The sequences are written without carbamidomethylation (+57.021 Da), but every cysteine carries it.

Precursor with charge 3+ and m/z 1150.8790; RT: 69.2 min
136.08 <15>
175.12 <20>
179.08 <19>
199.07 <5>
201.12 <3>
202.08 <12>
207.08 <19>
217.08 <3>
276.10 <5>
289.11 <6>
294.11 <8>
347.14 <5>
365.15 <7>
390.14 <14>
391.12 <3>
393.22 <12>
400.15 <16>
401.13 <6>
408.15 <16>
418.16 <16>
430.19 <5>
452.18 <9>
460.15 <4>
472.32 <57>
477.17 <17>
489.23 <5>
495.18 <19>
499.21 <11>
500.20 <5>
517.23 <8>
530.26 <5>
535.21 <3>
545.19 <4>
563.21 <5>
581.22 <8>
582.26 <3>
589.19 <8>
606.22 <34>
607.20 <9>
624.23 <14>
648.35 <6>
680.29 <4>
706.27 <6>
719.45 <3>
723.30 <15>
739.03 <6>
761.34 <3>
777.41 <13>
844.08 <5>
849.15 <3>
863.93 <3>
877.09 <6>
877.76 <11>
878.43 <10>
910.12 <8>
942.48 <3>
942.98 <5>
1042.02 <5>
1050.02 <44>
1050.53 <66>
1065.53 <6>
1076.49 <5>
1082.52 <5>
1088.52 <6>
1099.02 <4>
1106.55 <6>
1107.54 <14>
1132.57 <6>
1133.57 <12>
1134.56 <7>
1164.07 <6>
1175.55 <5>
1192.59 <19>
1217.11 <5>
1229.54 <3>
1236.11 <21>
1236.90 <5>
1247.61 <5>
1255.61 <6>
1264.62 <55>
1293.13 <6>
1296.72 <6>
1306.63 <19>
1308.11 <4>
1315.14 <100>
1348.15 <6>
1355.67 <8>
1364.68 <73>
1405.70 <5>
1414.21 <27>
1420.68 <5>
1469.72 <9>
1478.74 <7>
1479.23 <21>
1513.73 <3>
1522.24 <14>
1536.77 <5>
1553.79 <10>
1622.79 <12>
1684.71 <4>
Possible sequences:
- [Carbamyl]-YSNSEVVTGSGLDSQKSDEEYRELFDLALR - 99%
PTMs: carbamylation on the N-terminus
Intensity explained: 77%
Cleavages seen: 19 of 29
Species: Homo sapiens
Observed mass: 3449.615 Da
Identified fragments:
| m/z | ion |
|---|---|
| 1315.14 | y23^2 |
| 1364.68 | y24^2 |
| 1050.53 | y17^2 iso1 |
| 472.32 | y4 |
| 1264.62 | y22^2 |
| 1050.02 | y17^2 |
| 606.22 | b5-18 |
| 1414.21 | y25^2 |
| 1236.11 | y21^2 |
| 1479.23 | y26^2 iso1 |
| 175.12 | y1 |
| 207.08 | b1 |
| 495.18 | b4 |
| 1192.59 | y20^2 |
| 1306.63 | y23-17^2 |
| 179.08 | a1 |
| 477.17 | b4-18 |
| 408.15 | b3 |
| 418.16 | SNSE internal |
| 723.30 | b6 |
| 136.08 | imm Y |
| 1522.24 | y27^2 |
| 624.23 | b5 |
| 1107.54 | y18^2 |
| 390.14 | b3-18 |
| 777.41 | y12^2 |
| 202.08 | SN internal |
| 1622.79 | y29^2 |
| 878.43 | y14^2 |
| 1553.79 | y12 |
| 607.20 | b5-17 |
| 1469.72 | y26-18^2 |
| 294.11 | b2 |
| 1355.67 | y24-18^2 |
| 1478.74 | y26^2 |
| 1255.61 | y22-18^2 |
| 1164.07 | y19^2 |
| 706.27 | b6-17 |
| 648.35 | y10^2 |
| 289.11 | SNS internal |
| 942.98 | y15^2 iso1 |
| 276.10 | b2-18 |
| 199.07 | SE-18 internal |
| 1405.70 | y25-17^2 |
| 1536.77 | y12-17 |
| 430.19 | NSEV internal |
| 1099.02 | y18-17^2 |
| 391.12 | b3-17 |
| 1229.54 | b22-17^2 |
| 1513.73 | y27-17^2 |
| 942.48 | y15^2 |
| 201.12 | VT internal |
| 217.08 | SE internal |

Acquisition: Biological source: Homo sapiens. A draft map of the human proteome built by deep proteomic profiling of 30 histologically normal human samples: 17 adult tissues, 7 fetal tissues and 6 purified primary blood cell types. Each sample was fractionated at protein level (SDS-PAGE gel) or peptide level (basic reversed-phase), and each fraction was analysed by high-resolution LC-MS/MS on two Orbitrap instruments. Protease: trypsin. Fragmentation = HCD.